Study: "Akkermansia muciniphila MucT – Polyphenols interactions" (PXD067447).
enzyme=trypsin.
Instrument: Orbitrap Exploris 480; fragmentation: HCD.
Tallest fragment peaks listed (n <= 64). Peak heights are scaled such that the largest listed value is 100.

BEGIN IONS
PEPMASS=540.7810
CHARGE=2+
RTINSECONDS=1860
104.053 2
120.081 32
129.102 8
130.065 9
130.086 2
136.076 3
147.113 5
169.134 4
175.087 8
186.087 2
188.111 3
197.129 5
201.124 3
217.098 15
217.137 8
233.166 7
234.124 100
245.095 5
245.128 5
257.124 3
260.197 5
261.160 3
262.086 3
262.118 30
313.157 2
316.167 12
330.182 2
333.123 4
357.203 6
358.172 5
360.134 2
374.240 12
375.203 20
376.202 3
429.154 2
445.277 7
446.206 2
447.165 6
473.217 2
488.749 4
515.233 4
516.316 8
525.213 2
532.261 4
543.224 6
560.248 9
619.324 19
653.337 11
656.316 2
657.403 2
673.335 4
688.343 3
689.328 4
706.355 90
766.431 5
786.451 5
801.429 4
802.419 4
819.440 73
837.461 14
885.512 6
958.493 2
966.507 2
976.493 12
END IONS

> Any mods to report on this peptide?
Nope.

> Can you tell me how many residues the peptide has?
The peptide has 10 residues.

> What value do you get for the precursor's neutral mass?
1079.547 Da, the result of (m/z minus 1.00728) times 2.

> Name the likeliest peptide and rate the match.
NFLSCAANLK (high)

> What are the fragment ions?
120.081 [imm. F] | 129.102 [y1-18] | 130.086 [y1-17] | 147.113 [y1] | 186.087 [int AN] | 201.124 [int LS] | 233.166 [int FL-28] | 234.124 [a2] | 245.095 [b2-17] | 257.124 [int AAN] | 260.197 [y2] | 261.160 [int FL] | 262.086 [int SCA] | 262.118 [b2] | 333.123 [int SCAA] | 358.172 [b3-17] | 360.134 [int CAAN] | 374.240 [y3] | 375.203 [b3] | 445.277 [y4] | 516.316 [y5] | 532.261 [prec-17^2] | 619.324 [y6] | 688.343 [y7-18] | 689.328 [y7-17] | 706.355 [y7] | 801.429 [y8-18] | 802.419 [y8-17] | 819.440 [y8] | 966.507 [y9]

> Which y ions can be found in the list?
y1, y2, y3, y4, y5, y6, y7, y8 and y9.

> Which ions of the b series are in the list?
b2 and b3.

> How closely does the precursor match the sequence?
Computed m/z 540.7790, giving +3.8 ppm error.

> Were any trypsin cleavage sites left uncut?
It has none.